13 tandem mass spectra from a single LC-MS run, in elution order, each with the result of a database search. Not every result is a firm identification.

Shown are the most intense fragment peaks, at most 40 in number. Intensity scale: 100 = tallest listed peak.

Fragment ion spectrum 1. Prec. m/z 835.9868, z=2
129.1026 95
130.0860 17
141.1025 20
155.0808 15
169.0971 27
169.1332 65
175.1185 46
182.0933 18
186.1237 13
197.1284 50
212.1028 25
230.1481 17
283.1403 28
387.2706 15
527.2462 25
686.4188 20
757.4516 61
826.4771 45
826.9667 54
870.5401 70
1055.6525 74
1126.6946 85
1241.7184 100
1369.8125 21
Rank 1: QATKDAGKIAGLEVLR at M+1
Match confidence: 0.99
Theoretical neutral mass: 1668.9523 Da
Intensity explained: 69%
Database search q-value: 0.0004
Protein: Chaperone protein DnaK (dnaK, N0BI52)
Position in protein: 152-167
Identified fragments: y1 175.1185, y3 387.2706, y6 686.4188, y7 757.4516, y8 870.5401, y10 1055.6525, y11 1126.6946, y12 1241.7184, y13 1369.8125, b2-H2O 182.0933, b3-H2O 283.1403, b5-NH3 527.2462, precursor-H2O^2 826.4771, precursor-NH3^2 826.9667, internal-GK 186.1237, internal-TK 230.1481

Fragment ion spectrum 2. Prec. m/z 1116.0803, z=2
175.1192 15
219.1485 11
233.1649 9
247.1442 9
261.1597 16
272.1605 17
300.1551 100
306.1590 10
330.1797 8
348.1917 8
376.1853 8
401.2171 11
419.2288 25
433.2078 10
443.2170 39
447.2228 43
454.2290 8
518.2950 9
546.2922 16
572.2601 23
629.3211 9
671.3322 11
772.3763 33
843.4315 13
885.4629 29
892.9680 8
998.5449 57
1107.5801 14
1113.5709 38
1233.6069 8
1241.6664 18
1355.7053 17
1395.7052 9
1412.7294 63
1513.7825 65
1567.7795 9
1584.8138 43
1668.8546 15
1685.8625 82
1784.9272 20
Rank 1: unidentified

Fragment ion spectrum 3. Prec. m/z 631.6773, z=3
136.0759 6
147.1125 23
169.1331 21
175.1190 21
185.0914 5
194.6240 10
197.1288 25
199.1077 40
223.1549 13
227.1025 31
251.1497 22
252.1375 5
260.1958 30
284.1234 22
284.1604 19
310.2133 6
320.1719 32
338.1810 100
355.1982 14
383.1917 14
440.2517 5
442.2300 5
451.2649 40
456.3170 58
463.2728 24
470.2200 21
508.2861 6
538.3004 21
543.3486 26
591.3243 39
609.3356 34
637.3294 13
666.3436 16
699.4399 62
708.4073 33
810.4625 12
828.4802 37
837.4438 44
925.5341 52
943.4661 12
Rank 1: SIHISAVN(+0.98)MPEGVTPVIK
Match confidence: 0.85
Theoretical neutral mass: 1892.0077 Da
Intensity explained: 61%
Identified fragments: y1 147.1125, y2 260.1958, y4 456.3170, b3 338.1810, b4 451.2649, b5 538.3004, b6 609.3356, b7 708.4073, b3-H2O 320.1719, b6-H2O 591.3243, internal-PV-CO 169.1331, internal-PV 197.1288, internal-TP 199.1077, internal-IH-CO 223.1549, internal-PE 227.1025, internal-IH 251.1497, internal-PEG 284.1234, internal-PVI 310.2133, internal-GVTP 355.1982, internal-PEGV 383.1917

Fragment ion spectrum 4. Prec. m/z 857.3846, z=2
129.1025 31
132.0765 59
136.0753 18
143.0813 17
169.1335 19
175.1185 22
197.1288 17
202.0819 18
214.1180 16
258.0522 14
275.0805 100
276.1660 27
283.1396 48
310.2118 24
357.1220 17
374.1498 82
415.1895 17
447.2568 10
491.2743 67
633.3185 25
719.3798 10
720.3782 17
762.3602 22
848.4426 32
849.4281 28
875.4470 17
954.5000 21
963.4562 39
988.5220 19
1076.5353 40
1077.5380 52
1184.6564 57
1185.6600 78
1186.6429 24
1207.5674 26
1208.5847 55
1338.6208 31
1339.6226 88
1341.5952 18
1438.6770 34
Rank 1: NC(+57.02)VMMLDEIDKMGR at M+2
Match confidence: 0.99
Theoretical neutral mass: 1710.7562 Da
Intensity explained: 45%
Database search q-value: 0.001
Identified fragments: y1 175.1185, y4 491.2743, y6 719.3798, y8 963.4562, y9 1076.5353, y10 1207.5674, y11 1338.6208, b2 275.0805, b3 374.1498, b2-NH3 258.0522, b3-NH3 357.1220, y6 13C 720.3782, y9 13C 1077.5380, y11 13C 1339.6226

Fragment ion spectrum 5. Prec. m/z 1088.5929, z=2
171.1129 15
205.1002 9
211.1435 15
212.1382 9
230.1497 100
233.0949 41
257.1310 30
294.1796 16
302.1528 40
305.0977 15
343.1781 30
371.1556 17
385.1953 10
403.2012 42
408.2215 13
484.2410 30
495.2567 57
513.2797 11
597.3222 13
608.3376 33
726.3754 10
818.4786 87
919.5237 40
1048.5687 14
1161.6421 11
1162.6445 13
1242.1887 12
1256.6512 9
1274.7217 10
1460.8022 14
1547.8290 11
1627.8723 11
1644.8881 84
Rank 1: GLMTKPSGEIIETPIISNFK at M+1
Match confidence: 0.99
Theoretical neutral mass: 2174.1657 Da
Intensity explained: 89%
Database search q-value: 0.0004
Identified fragments: y2 294.1796, y3 408.2215, y4 495.2567, y5 608.3376, y7 818.4786, y8 919.5237, y9 1048.5687, y10 1161.6421, y11 1274.7217, y13 1460.8022, y14 1547.8290, y15 1644.8881, b2 171.1129, b3 302.1528, b4 403.2012, b12 1256.6512, y15-NH3 1627.8723, b4-H2O 385.1953, b5-H2O 513.2797, internal-MT-CO 205.1002, internal-PI 211.1435, internal-TK-H2O 212.1382, internal-TK 230.1497, internal-MT 233.0949, internal-PSGE 371.1556, internal-PSGEI 484.2410, internal-PSGEII 597.3222, y10 13C 1162.6445

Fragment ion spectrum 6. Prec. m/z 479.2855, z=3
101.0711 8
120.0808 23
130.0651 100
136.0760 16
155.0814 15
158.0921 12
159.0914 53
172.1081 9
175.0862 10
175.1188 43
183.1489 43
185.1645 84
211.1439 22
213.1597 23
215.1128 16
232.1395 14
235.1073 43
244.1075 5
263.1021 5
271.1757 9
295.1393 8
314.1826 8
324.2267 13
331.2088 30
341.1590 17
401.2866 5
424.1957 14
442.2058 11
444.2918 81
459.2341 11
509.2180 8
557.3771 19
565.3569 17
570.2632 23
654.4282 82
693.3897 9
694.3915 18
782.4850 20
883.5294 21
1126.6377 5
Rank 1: not identified

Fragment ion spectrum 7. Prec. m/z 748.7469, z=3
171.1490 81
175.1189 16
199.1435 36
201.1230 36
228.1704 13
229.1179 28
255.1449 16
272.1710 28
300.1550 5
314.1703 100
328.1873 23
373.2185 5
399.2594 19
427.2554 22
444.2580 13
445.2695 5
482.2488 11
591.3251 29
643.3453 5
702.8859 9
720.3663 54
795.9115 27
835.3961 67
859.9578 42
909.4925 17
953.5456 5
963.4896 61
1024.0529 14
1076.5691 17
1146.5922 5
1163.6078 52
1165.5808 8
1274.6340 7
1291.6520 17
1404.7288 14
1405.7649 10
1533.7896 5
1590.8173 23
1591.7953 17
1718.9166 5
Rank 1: VVEIVKGELQ(+0.98)AIKDEFATPR at M+1
Match confidence: 0.75
Runners-up: VVEIVKGELQAIKDEFATPR at M+2 - 0.15
Either deamidation, or the instrument picked a heavier isotope.
Protein: DNA gyrase subunit A (gyrA, N0BD35)
Position in protein: 524-543
Identified fragments (top candidate): y1 175.1189, y2 272.1710, y3 373.2185, y4 444.2580, y5 591.3251, y6 720.3663, y7 835.3961, y8 963.4896, y8^2 482.2488, y9 1076.5691, b2 199.1435, b3 328.1873, y2-NH3 255.1449, a2 171.1490, internal-VE-CO 201.1230, internal-VK 228.1704, internal-VE 229.1179, internal-GEL 300.1550, internal-LQ(+0.98)A 314.1703, internal-LQ(+0.98)AI 427.2554

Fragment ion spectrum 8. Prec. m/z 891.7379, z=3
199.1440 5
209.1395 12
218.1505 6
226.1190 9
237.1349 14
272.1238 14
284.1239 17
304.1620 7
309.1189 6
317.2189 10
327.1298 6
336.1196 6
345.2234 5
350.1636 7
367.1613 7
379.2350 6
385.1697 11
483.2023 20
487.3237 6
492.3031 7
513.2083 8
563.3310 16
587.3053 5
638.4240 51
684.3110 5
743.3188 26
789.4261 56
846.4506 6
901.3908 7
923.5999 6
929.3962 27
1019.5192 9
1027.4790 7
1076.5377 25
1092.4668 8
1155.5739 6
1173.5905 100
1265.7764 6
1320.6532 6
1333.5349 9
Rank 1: HVMDPYWYGDSFPGETPEAFGLR at M+2
Match confidence: 0.99
Theoretical neutral mass: 2670.1849 Da
Intensity explained: 68%
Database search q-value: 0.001
Protein: Putrescine aminotransferase (SAMN04488557_1909, A0A1I7NF51)
Position in protein: 183-205
Identified fragments: y3 345.2234, y5 563.3310, y7 789.4261, y9 1019.5192, y10 1076.5377, y11 1173.5905, y11^2 587.3053, y12 1320.6532, b2 237.1349, b4 483.2023, b6 743.3188, b7 929.3962, b8 1092.4668, y11-H2O 1155.5739, b3-H2O 350.1636, b11-H2O 1333.5349, a2 209.1395, internal-PGE 284.1239, internal-YGD 336.1196, internal-PGET 385.1697

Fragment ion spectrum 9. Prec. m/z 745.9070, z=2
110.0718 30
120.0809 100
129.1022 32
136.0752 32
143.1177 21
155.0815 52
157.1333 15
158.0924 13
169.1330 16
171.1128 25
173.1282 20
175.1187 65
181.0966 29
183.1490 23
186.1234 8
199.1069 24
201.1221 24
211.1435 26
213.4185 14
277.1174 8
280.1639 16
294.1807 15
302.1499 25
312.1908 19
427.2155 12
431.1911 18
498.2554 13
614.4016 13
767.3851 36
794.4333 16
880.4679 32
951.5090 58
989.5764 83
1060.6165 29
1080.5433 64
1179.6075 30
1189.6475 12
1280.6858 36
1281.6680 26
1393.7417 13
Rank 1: PGFEAPVLLAYSAR
Match confidence: 0.85
Theoretical neutral mass: 1489.7929 Da
Intensity explained: 39%
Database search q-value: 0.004
Protein: Glutamine synthetase (SAMN04488557_1075, A0A1I7N2D0)
Position in protein: 325-338
Specificity: one end was not made by the enzyme
Identified fragments: y1 175.1187, y9 989.5764, y10 1060.6165, y11 1189.6475, y13 1393.7417, b2 155.0815, b3 302.1499, b4 431.1911, y1-NH3 158.0924, imm F 120.0809, imm Y 136.0752

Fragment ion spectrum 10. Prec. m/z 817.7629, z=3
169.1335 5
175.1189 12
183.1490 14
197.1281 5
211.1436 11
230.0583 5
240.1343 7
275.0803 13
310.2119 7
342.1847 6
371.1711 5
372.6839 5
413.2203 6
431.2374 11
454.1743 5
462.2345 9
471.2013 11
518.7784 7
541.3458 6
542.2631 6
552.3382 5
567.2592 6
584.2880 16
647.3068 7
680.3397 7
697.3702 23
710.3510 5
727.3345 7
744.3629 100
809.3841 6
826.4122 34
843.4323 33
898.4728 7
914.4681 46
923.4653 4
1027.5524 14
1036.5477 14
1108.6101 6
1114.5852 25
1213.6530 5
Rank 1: none found

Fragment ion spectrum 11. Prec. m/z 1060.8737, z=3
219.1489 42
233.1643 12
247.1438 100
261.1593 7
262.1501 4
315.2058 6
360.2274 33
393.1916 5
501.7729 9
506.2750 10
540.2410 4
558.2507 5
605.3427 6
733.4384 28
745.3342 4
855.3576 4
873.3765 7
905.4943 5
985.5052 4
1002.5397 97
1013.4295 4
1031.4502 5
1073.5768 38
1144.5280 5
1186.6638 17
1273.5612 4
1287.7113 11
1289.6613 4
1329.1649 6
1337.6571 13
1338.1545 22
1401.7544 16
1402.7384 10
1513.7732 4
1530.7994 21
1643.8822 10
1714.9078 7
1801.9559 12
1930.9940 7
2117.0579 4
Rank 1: VFIFPSSGTGAWESAIENTLAVGD(-18.01)KVLM(+15.99)SR
Match confidence: 0.75
Runners-up: VFIFPSSGTGAWESAIENTLAVGDKVLM(+15.99)S(-18.01)R - 0.05
The fragments leave the site open.
Protein: Serine--glyoxylate aminotransferase (SAMN04488557_3114, A0A1I7NRR5)
Position in protein: 57-86
Identified fragments (top candidate): y2 262.1501, y9 1002.5397, y9^2 501.7729, y10 1073.5768, y11 1186.6638, y12 1287.7113, y13 1401.7544, y14 1530.7994, y15 1643.8822, y16 1714.9078, y17 1801.9559, y18 1930.9940, y19 2117.0579, y26^2 1337.6571, b2 247.1438, b3 360.2274, y9-NH3 985.5052, y14-NH3 1513.7732, y26-NH3^2 1329.1649, a2 219.1489, internal-FI-CO 233.1643, internal-FI 261.1593, y26^2 13C 1338.1545

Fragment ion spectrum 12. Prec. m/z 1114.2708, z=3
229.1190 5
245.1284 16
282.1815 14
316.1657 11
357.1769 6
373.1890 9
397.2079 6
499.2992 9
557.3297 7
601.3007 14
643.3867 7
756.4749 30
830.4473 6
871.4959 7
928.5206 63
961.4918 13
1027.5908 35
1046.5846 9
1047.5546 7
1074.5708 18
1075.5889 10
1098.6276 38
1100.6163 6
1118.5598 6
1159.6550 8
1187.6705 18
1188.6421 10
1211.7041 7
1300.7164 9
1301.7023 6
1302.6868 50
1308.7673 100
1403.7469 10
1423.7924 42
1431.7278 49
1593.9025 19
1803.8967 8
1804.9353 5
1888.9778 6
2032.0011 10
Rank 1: ALASRPSFMLLDEPFAGIDPIAVGDIQQLVR at M+1
Match confidence: 0.99
Theoretical neutral mass: 3338.7697 Da
Intensity explained: 87%
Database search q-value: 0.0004
Identified fragments: y5 643.3867, y6 756.4749, y7 871.4959, y8 928.5206, y9 1027.5908, y10 1098.6276, y11 1211.7041, y12 1308.7673, y13 1423.7924, y15 1593.9025, b5 499.2992, b8 830.4473, b9 961.4918, b10 1074.5708, b11 1187.6705, b12 1302.6868, b13 1431.7278, b17 1803.8967, b19 2032.0011, a10 1046.5846, internal-LD 229.1190, internal-PF 245.1284, internal-PIA 282.1815, internal-PFA 316.1657, internal-DIQ 357.1769, internal-PFAG 373.1890, internal-DPIA 397.2079, internal-PFAGID 601.3007

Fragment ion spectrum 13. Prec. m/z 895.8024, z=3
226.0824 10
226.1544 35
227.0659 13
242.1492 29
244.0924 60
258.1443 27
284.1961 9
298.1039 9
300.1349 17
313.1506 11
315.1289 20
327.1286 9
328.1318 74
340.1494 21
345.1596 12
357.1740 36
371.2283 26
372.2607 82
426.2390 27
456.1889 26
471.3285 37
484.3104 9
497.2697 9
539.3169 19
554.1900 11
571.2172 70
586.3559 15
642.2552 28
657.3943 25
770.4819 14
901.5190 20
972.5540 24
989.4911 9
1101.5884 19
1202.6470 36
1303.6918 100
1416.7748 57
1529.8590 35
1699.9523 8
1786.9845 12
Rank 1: C(+39.99)ALQDAASVSGLLITTEAMIADVPKK
Match confidence: 0.70
Identified fragments: y3 372.2607, y4 471.3285, y5 586.3559, y6 657.3943, y7 770.4819, y8 901.5190, y9 972.5540, y10 1101.5884, y11 1202.6470, y12 1303.6918, y13 1416.7748, y14 1529.8590, y16 1699.9523, y17 1786.9845, b3 328.1318, b4 456.1889, b5 571.2172, b6 642.2552, b5-NH3 554.1900, a3 300.1349, internal-PK 226.1544, internal-LQ 242.1492, internal-QD 244.0924, internal-ASV 258.1443, internal-GLL 284.1961, internal-QDA 315.1289, internal-LQD 357.1740, internal-SGLL 371.2283

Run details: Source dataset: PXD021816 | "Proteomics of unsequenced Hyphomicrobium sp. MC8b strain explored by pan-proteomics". Species: Hyphomicrobium sp. MC8b. Differential label-free shotgun proteomics of the unsequenced dichloromethane-degrading bacterium Hyphomicrobium sp. MC8b grown with dichloromethane or methanol as sole carbon source (five biological replicates each in the study), searched against a pan-proteome database of 13 Hyphomicrobium genomes. The aim was to identify proteins needed for dichloromethane degradation, notably the DcmA dehalogenase. Sample details: strain: MC8b; material: cells; medium: mineral minimal medium; time: exponential phase; genome: PRJEB40967. Digestion was done with trypsin. The instrument in this experiment was Q Exactive HF.